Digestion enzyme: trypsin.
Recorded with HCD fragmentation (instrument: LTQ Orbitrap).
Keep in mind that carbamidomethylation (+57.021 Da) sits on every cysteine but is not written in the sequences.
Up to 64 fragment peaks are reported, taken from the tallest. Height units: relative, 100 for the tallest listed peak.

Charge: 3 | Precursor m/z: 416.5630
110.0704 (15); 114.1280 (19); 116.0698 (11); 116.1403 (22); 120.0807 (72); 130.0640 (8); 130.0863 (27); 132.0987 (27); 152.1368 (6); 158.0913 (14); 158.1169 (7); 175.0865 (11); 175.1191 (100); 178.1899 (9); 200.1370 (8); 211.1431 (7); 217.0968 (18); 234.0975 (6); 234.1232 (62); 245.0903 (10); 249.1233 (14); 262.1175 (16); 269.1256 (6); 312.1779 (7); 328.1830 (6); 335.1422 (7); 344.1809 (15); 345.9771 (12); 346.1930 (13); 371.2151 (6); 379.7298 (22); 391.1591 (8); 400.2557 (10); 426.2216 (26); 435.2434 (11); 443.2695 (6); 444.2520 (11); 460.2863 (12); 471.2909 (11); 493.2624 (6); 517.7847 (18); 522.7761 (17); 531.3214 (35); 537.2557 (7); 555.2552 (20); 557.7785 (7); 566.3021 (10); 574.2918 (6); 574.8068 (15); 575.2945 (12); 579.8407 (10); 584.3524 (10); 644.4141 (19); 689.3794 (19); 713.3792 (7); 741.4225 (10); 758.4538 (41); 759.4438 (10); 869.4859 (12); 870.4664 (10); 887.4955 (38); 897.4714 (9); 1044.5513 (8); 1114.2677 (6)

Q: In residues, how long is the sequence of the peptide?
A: 10 amino acid residues.

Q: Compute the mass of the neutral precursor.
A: Computed: 1246.667 Da. Method: (m/z − 1.00728) × 3.

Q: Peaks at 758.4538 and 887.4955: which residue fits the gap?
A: The gap comes to 129.0417. The residue that fits is glutamate (E), residue mass 129.0426.

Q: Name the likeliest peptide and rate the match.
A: [+28.0313]-ANFENLAK[+28.0313]ER
Probability: 0.90

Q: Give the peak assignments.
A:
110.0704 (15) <unknown>; 114.1280 (19) <unknown>; 116.0698 (11) <unknown>; 116.1403 (22) <unknown>; 120.0807 (72) <Imm-F>; 130.0640 (8) <unknown>; 130.0863 (27) <unknown>; 132.0987 (27) <unknown>; 152.1368 (6) <unknown>; 158.0913 (14) <y_1-17>; 158.1169 (7) <unknown>; 175.0865 (11) <unknown>; 175.1191 (100) <y_1>; 178.1899 (9) <unknown>; 200.1370 (8) <unknown>; 211.1431 (7) <unknown>; 217.0968 (18) <unknown>; 234.0975 (6) <unknown>; 234.1232 (62) <int NF-28>; 245.0903 (10) <unknown>; 249.1233 (14) <unknown>; 262.1175 (16) <int NF>; 269.1256 (6) <unknown>; 312.1779 (7) <unknown>; 328.1830 (6) <unknown>; 335.1422 (7) <unknown>; 344.1809 (15) <unknown>; 345.9771 (12) <unknown>; 346.1930 (13) <unknown>; 371.2151 (6) <y_6-17^2>; 379.7298 (22) <y_6^2>; 391.1591 (8) <int NFE>; 400.2557 (10) <unknown>; 426.2216 (26) <unknown>; 435.2434 (11) <y_7-18^2>; 443.2695 (6) <unknown>; 444.2520 (11) <y_7^2>; 460.2863 (12) <y_3>; 471.2909 (11) <unknown>; 493.2624 (6) <unknown>; 517.7847 (18) <y_8^2>; 522.7761 (17) <unknown>; 531.3214 (35) <y_4>; 537.2557 (7) <unknown>; 555.2552 (20) <unknown>; 557.7785 (7) <unknown>; 566.3021 (10) <unknown>; 574.2918 (6) <unknown>; 574.8068 (15) <y_9^2>; 575.2945 (12) <unknown>; 579.8407 (10) <unknown>; 584.3524 (10) <unknown>; 644.4141 (19) <y_5>; 689.3794 (19) <unknown>; 713.3792 (7) <unknown>; 741.4225 (10) <y_6-17>; 758.4538 (41) <y_6>; 759.4438 (10) <unknown>; 869.4859 (12) <y_7-18>; 870.4664 (10) <y_7-17>; 887.4955 (38) <y_7>; 897.4714 (9) <unknown>; 1044.5513 (8) <unknown>; 1114.2677 (6) <unknown>

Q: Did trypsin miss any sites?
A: No, none.